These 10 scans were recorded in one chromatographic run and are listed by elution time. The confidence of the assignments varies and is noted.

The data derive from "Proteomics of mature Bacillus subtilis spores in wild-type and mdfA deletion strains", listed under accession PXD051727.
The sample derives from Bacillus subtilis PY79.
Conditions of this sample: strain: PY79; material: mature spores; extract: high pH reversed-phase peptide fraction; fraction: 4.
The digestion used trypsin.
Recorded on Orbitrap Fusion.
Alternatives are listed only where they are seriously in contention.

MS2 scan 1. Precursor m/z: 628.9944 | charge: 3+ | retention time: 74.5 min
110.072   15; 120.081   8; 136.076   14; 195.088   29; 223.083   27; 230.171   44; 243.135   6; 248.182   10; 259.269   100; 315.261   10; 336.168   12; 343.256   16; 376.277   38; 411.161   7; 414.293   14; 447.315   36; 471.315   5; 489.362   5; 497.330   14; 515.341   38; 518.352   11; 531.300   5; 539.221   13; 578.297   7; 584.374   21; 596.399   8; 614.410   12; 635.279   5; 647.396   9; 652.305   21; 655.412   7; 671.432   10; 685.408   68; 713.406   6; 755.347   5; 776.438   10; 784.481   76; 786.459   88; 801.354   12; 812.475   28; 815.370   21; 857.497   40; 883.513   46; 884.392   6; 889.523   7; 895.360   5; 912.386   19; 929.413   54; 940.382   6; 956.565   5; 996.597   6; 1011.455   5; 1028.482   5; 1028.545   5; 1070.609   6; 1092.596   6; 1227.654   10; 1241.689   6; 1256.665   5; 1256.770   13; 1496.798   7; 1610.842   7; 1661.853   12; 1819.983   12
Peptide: not identified

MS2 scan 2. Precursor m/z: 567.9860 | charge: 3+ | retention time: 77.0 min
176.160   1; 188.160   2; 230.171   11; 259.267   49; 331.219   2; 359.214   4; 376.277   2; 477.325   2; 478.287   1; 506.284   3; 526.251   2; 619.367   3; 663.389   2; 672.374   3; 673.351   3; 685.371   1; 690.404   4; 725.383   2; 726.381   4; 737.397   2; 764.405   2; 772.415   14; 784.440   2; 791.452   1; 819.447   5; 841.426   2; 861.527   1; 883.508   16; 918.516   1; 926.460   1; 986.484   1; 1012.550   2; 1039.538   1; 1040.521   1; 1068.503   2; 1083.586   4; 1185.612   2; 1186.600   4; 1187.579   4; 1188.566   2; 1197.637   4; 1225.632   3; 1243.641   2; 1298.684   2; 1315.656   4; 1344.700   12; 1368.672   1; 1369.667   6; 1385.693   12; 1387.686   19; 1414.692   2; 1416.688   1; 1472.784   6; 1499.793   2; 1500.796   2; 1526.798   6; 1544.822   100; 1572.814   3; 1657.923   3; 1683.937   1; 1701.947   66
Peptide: unassigned

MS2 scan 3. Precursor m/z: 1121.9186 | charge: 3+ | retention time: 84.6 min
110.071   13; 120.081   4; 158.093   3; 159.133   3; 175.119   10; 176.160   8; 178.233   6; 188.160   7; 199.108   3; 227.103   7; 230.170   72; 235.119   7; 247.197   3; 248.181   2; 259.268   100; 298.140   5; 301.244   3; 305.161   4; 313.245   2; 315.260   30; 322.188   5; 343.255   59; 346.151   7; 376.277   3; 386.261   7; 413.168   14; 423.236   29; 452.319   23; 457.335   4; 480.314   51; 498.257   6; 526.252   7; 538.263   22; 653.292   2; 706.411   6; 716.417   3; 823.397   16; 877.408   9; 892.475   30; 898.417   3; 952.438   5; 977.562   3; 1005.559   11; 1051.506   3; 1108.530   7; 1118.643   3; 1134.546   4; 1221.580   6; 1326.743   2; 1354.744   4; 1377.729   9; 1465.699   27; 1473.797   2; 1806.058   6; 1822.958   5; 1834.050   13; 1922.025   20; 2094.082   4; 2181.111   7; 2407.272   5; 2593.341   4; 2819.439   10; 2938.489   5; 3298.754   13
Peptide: (tmt)-LHPEADLISGDVK(tmt)PFSM(ox)VEGLDDTFR picked at isotope +1 (confident)
Cleavages seen: 16 of 25
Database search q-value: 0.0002
Species: Bacillus subtilis
Order not shown by the fragments: P3-E4, A5-D6, S9-D11, V12-K13, P14-M17, G20-L21
Fragment matches: 110.071 (H immonium) | 120.081 (F immonium) | 158.093 (y1-NH3) | 175.119 (y1) | 199.108 (internal PE-CO) | 227.103 (internal PE) | 230.170 (intact tag) | 235.119 (internal HP) | 298.140 (internal PEA) | 305.161 (y2-NH3) | 315.260 (a1) | 322.188 (y2) | 343.255 (b1) | 413.168 (internal PEAD) | 423.236 (y3) | 452.319 (a2) | 457.335 (internal VK(tmt)) | 480.314 (b2) | 526.252 (internal PEADL) | 538.263 (y4) | 653.292 (y5) | 706.411 (b4) | 823.397 (y7) | 892.475 (b6) | 952.438 (y8) | 977.562 (a7) | 1005.559 (b7) | 1051.506 (y9) | 1118.643 (b8) | 1134.546 (y10-CH4SO) | 1221.580 (y11-CH4SO) | 1377.729 (b11) | 1465.699 (y13-CH4SO) | 1806.058 (a13) | 1822.958 (y14-CH4SO) | 1834.050 (b13) | 1922.025 (y15-CH4SO) | 2094.082 (y17-CH4SO) | 2181.111 (y18-CH4SO) | 2407.272 (y20-CH4SO) | 2593.341 (y22-CH4SO) | 2819.439 (y24-CH4SO)

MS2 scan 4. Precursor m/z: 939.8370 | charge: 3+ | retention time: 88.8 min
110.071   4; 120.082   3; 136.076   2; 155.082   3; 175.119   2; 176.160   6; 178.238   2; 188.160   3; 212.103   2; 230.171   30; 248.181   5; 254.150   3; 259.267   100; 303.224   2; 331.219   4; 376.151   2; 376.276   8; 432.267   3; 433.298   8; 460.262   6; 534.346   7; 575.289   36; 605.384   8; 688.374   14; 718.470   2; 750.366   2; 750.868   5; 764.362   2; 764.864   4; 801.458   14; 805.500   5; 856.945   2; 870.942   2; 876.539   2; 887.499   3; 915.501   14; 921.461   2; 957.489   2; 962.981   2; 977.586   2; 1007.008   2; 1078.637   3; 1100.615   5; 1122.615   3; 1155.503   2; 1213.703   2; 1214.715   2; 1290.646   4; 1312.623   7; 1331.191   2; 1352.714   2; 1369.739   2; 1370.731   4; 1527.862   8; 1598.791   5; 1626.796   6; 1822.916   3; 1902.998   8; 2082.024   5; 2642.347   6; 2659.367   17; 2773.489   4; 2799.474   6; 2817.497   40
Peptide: (tmt)-TEDILNPYDQSVITTASLATGK(tmt) + a sodium ion in place of a proton (+21.982 Da) (site open) (probable)
Species: Bacillus subtilis
Fragment matches: 136.076 (Y immonium) | 230.171 (intact tag) | 303.224 (a1) | 331.219 (b1) | 376.276 (y1) | 432.267 (a2) | 433.298 (y2) | 460.262 (b2) | 534.346 (y3) | 575.289 (b3) | 605.384 (y4) | 688.374 (b4) | 718.470 (y5) | 801.458 (b5) | 805.500 (y6) | 876.539 (y7) | 915.501 (b6) | 977.586 (y8) | 1078.637 (y9) | 1312.623 (b9) | 1598.791 (a12) | 1626.796 (b12) | 1822.916 (b14-H2O) | 1902.998 (y16) | 2082.024 (b17-H2O) | 2817.497 (prec)

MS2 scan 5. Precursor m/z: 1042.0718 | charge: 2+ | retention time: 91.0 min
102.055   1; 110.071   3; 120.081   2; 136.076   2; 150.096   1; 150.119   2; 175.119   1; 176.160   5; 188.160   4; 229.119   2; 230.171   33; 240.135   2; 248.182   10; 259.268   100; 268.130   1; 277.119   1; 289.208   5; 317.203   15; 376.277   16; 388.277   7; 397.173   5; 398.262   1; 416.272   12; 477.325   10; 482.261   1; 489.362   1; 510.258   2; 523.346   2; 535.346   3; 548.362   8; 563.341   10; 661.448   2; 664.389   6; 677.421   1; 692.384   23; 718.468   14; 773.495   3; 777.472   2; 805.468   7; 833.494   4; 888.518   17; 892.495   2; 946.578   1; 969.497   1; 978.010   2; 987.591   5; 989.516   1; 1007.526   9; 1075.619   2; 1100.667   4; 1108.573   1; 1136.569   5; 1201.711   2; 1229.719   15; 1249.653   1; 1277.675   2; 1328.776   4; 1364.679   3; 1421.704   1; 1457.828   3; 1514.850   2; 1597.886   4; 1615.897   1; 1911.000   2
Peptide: (tmt)-SVFEISDEIN(deam)GLATK(tmt) picked at isotope +1 (probable)
Cleavages seen: 14 of 14
Species: Bacillus subtilis
Order not shown by the fragments: none
Fragment matches: 102.055 (E immonium) | 120.081 (F immonium) | 230.171 (intact tag) | 289.208 (a1) | 317.203 (b1) | 376.277 (y1) | 388.277 (a2) | 398.262 (b2-H2O) | 416.272 (b2) | 477.325 (y2) | 535.346 (a3) | 548.362 (y3) | 563.341 (b3) | 661.448 (y4) | 664.389 (a4) | 692.384 (b4) | 718.468 (y5) | 777.472 (a5) | 805.468 (b5) | 833.494 (y6) | 892.495 (b6) | 946.578 (y7) | 989.516 (b7-H2O) | 1007.526 (b7) | 1075.619 (y8) | 1108.573 (a8) | 1136.569 (b8) | 1249.653 (b9) | 1277.675 (y10) | 1364.679 (b10) | 1421.704 (b11)

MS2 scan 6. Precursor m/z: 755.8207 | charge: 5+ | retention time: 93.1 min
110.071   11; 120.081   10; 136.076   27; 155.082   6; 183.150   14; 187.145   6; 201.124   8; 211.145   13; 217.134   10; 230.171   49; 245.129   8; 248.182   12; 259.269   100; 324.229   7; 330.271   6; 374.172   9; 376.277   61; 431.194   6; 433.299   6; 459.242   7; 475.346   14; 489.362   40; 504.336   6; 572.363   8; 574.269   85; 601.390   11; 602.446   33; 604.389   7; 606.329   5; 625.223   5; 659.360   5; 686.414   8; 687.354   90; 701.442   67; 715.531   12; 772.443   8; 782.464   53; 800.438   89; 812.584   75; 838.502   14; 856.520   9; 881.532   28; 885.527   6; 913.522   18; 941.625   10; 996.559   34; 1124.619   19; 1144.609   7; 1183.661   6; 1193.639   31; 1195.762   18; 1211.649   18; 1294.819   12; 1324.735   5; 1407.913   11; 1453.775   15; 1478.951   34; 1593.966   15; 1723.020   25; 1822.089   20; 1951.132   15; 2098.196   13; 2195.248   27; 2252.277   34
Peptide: (tmt)-NDDIIISSGYTIGPFEVEDALVK(tmt)HPEVK(tmt) picked at isotope +2 (confident)
Cleavages seen: 22 of 27
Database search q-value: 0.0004
Species: Bacillus subtilis
Order not shown by the fragments: N1-D2, S7-G9, Y10-I12
Fragment matches: 110.071 (H immonium) | 120.081 (F immonium) | 136.076 (Y immonium) | 155.082 (internal GP) | 201.124 (internal IS) | 217.134 (internal PF-CO) | 230.171 (intact tag) | 245.129 (internal PF) | 374.172 (internal PFE) | 376.277 (y1) | 431.194 (internal GPFE) | 459.242 (b2) | 475.346 (y2) | 574.269 (b3) | 604.389 (y3) | 659.360 (a4) | 687.354 (b4) | 701.442 (y4) | 772.443 (a5) | 800.438 (b5) | 838.502 (y5) | 885.527 (a6) | 913.522 (b6) | 1144.609 (b9) | 1195.762 (y6) | 1294.819 (y7) | 1407.913 (y8) | 1478.951 (y9) | 1593.966 (y10) | 1723.020 (y11) | 1822.089 (y12) | 1951.132 (y13) | 2098.196 (y14) | 2195.248 (y15) | 2252.277 (y16)

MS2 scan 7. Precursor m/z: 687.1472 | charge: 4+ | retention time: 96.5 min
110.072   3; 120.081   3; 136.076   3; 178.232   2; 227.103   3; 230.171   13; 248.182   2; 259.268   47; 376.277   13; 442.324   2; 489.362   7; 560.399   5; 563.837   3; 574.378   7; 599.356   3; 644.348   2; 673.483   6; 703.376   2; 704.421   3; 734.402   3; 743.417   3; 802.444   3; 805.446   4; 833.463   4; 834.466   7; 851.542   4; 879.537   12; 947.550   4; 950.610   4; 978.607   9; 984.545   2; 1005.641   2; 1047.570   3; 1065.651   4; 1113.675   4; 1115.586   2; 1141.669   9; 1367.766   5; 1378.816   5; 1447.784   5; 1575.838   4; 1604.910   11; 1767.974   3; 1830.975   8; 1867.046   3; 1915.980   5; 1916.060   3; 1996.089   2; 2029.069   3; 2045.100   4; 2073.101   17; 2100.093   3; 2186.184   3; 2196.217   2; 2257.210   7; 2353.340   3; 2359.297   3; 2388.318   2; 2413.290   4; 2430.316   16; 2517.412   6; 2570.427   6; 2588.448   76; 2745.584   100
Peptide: (tmt)-YK(tmt)EVYPELAEQLELAIK(tmt) with a sodium ion in place of a proton (+21.982 Da) (unlocalised) (probable)
Species: Bacillus subtilis
Fragment matches: 136.076 (Y immonium) | 230.171 (intact tag) | 376.277 (y1) | 489.362 (y2) | 560.399 (y3) | 673.483 (y4) | 851.542 (a3) | 879.537 (b3) | 950.610 (a4) | 978.607 (b4) | 1113.675 (a5) | 1141.669 (b5) | 1367.766 (b7) | 1378.816 (y10) | 1604.910 (y12) | 1767.974 (y13) | 1830.975 (b11) | 1867.046 (y14) | 1996.089 (y15) | 2045.100 (a13) | 2073.101 (b13) | 2186.184 (b14) | 2257.210 (b15) | 2353.340 (y16) | 2745.584 (prec)

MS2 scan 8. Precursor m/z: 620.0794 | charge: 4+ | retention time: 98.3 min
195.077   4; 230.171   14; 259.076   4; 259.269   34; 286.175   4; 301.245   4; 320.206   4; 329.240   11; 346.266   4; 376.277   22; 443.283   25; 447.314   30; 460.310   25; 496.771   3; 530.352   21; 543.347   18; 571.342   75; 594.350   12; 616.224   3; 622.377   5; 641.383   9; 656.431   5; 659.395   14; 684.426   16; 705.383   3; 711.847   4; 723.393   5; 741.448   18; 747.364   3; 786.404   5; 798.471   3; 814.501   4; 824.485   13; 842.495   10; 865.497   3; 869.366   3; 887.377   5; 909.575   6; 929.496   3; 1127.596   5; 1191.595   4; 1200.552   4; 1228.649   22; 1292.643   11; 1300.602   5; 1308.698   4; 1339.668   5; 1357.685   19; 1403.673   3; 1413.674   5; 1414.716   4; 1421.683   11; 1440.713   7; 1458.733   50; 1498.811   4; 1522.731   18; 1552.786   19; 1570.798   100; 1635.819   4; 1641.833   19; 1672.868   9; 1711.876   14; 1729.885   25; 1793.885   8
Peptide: (tmt)-VNQIGTLTETFDAIEM(ox)AK(tmt), carrying a sodium ion in place of a proton (+21.982 Da) at an undetermined site (probable)
Species: Bacillus subtilis
Fragment matches: 230.171 (intact tag) | 301.245 (a1) | 329.240 (b1) | 376.277 (y1) | 443.283 (b2) | 447.314 (y2) | 530.352 (y3-CH4SO) | 543.347 (a3) | 571.342 (b3) | 594.350 (y3) | 656.431 (a4) | 659.395 (y4-CH4SO) | 684.426 (b4) | 705.383 (y4-H2O) | 723.393 (y4) | 741.448 (b5) | 814.501 (a6) | 824.485 (b6-H2O) | 842.495 (b6) | 1308.698 (b10) | 1357.685 (y10-CH4SO) | 1403.673 (y10-H2O) | 1421.683 (y10) | 1458.733 (y11-CH4SO) | 1522.731 (y11) | 1552.786 (b12-H2O) | 1570.798 (b12) | 1635.819 (y12) | 1641.833 (b13) | 1672.868 (y13-CH4SO) | 1729.885 (y14-CH4SO) | 1793.885 (y14)

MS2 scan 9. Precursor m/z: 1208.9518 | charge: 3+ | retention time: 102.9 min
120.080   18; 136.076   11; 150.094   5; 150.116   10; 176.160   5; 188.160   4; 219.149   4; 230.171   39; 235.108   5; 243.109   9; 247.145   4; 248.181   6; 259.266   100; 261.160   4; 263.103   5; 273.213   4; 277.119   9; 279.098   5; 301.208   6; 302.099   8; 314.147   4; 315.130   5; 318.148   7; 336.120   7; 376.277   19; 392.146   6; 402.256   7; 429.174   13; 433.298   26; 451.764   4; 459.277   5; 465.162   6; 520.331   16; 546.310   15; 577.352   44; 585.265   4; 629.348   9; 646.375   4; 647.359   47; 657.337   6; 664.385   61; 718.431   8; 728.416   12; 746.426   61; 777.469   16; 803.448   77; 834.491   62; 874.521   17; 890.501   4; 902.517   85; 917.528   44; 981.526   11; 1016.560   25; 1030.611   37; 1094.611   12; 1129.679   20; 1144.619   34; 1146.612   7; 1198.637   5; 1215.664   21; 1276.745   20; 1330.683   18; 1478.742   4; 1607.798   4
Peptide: (tmt)-ATGSTVGVNQADFEVYDGEIFVIM(ox)GLSGSGK(tmt) picked at isotope +2 (confident)
Cleavages seen: 21 of 30
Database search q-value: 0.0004
Species: Bacillus subtilis
Order not shown by the fragments: F13-V22
Fragment matches: 120.080 (F immonium) | 136.076 (Y immonium) | 219.149 (internal FV-CO) | 230.171 (intact tag) | 235.108 (internal DF-CO) | 243.109 (internal NQ) | 247.145 (internal FV) | 261.160 (internal IF) | 263.103 (internal DF) | 273.213 (a1) | 277.119 (internal FE) | 279.098 (internal YD) | 301.208 (b1) | 302.099 (internal DGE) | 314.147 (internal NQA) | 315.130 (internal QAD) | 318.148 (internal IM(ox)G) | 336.120 (internal YDG) | 376.277 (y1) | 392.146 (internal DFE) | 402.256 (b2) | 429.174 (internal NQAD) | 433.298 (y2) | 459.277 (b3) | 465.162 (internal YDGE) | 520.331 (y3) | 546.310 (b4) | 577.352 (y4) | 629.348 (b5-H2O) | 646.375 (y5-H2O) | 647.359 (b5) | 664.385 (y5) | 718.431 (a6) | 728.416 (b6-H2O) | 746.426 (b6) | 777.469 (y6) | 803.448 (b7) | 834.491 (y7) | 874.521 (a8) | 902.517 (b8) | 917.528 (y8-CH4SO) | 981.526 (y8) | 1016.560 (b9) | 1030.611 (y9-CH4SO) | 1094.611 (y9) | 1129.679 (y10-CH4SO) | 1144.619 (b10) | 1198.637 (b11-NH3) | 1215.664 (b11) | 1276.745 (y11-CH4SO) | 1330.683 (b12)

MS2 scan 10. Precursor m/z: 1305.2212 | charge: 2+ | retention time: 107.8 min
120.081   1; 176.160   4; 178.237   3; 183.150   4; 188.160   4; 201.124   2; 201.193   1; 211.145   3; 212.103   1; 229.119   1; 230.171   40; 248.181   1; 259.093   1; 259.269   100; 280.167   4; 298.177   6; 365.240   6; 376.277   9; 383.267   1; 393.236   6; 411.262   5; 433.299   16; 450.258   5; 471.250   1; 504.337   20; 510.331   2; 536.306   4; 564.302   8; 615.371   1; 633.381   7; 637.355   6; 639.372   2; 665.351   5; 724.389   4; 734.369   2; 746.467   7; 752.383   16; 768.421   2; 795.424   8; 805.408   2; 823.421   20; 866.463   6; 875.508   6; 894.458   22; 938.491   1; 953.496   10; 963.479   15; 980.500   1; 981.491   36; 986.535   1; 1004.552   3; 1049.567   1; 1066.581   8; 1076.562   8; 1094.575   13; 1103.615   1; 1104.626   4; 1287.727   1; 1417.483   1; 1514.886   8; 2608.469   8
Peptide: (tmt)-YGNTSAASIPISLVEELEAGK(tmt) picked at isotope +2 (confident)
Cleavages seen: 17 of 20
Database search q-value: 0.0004
Species: Bacillus subtilis
Order not shown by the fragments: P10-L13
Fragment matches: 183.150 (internal IP-CO) | 201.124 (internal SI) | 211.145 (internal IP) | 229.119 (internal VE) | 230.171 (intact tag) | 259.093 (internal EE) | 280.167 (internal SIP-H2O) | 298.177 (internal SIP) | 365.240 (a1) | 376.277 (y1) | 393.236 (b1) | 411.262 (internal SIPI) | 433.299 (y2) | 450.258 (b2) | 471.250 (internal LVEE) | 504.337 (y3) | 510.331 (internal PISLV) | 536.306 (a3) | 564.302 (b3) | 615.371 (y4-H2O) | 633.381 (y4) | 637.355 (a4) | 639.372 (internal PISLVE) | 665.351 (b4) | 724.389 (a5) | 734.369 (b5-H2O) | 746.467 (y5) | 752.383 (b5) | 795.424 (a6) | 805.408 (b6-H2O) | 823.421 (b6) | 866.463 (a7) | 875.508 (y6) | 894.458 (b7) | 953.496 (a8) | 963.479 (b8-H2O) | 981.491 (b8) | 986.535 (y7-H2O) | 1004.552 (y7) | 1066.581 (a9) | 1076.562 (b9-H2O) | 1094.575 (b9) | 1103.615 (y8) | 1104.626 (y8 M+1)